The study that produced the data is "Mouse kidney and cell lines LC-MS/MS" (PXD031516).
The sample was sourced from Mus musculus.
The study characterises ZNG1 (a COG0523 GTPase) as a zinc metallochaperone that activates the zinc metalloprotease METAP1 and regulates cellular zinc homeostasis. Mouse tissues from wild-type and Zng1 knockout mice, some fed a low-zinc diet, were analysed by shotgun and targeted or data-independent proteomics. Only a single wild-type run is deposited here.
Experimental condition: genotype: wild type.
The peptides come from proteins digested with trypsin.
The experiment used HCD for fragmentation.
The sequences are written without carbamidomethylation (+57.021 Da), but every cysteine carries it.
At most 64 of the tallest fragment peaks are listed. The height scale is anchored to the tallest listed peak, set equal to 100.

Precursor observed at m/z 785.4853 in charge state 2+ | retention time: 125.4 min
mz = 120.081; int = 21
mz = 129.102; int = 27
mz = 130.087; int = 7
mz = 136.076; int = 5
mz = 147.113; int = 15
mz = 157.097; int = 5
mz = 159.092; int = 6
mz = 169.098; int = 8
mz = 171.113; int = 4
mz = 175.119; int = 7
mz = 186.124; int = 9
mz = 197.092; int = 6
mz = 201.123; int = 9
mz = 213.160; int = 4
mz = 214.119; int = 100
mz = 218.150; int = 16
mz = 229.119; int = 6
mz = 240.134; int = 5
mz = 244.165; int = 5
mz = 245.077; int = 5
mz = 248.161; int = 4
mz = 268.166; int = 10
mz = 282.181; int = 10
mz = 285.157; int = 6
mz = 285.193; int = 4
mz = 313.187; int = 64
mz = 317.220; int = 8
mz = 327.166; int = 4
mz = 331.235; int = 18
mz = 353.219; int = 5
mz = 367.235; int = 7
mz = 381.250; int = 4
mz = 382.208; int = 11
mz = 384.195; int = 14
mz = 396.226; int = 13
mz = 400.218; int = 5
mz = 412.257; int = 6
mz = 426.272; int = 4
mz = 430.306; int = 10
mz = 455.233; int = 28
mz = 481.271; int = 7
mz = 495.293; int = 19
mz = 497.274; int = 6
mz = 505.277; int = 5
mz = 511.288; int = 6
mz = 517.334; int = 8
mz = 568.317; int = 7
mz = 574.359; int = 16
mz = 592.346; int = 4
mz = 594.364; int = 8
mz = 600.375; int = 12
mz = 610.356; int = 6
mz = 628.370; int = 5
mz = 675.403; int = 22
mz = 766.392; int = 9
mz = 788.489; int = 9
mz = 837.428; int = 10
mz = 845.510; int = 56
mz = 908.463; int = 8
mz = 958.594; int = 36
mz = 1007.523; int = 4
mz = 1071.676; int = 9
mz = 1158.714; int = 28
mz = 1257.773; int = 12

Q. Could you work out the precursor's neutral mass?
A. 1568.956 Da [(m/z − 1.00728) × 2].

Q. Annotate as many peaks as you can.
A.
147.113  y1
218.150  y2
331.235  y3
430.306  y4
517.334  y5
574.359  y6
675.403  y7
788.489  y8
845.510  y9
958.594  y10
1071.676  y11
1158.714  y12
1257.773  y13
214.119  b2
313.187  b3
412.257  b4
129.102  y1-H2O
130.087  y1-NH3
201.123  y2-NH3
197.092  b2-NH3
594.364  b6-H2O
186.124  a2
285.193  a3
171.113  internal-LG
213.160  internal-VL
400.218  internal-NVVS

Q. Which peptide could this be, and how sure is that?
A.
1. VNVVSILGITGSVLAK | 0.99

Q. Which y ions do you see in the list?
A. y1, y2, y3, y4, y5, y6, y7, y8, y9, y10, y11, y12 and y13.